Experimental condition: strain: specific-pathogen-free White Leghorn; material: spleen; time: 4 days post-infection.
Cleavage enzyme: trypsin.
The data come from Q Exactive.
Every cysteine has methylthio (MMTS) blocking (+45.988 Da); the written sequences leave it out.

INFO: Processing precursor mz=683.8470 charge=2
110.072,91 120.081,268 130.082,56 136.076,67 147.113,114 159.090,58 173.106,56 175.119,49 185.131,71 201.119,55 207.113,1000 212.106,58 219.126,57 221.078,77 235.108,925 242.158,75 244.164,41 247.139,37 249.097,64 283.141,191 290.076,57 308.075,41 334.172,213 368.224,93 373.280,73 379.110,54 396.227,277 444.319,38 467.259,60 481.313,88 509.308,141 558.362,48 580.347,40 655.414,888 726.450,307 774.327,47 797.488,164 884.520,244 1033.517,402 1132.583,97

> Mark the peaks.
y1 at 147.113, y3 at 373.280, y4 at 444.319, y6 at 558.362, y7 at 655.414, y8 at 726.450, y9 at 797.488, y10 at 884.520, y11 at 1033.517, y12 at 1132.583, b2 at 235.108, b3 at 334.172, a2 at 207.113, internal APGG at 283.141, internal CSA at 308.075, internal CSAA at 379.110, internal PGGAL at 396.227, internal PGGALL at 509.308, imm. F at 120.081

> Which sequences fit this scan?
SFVCSAAPGGALLK - 0.99

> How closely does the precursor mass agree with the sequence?
By calculation the m/z is 683.8465, which means an error of +0.7 ppm.

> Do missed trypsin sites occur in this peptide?
There are none.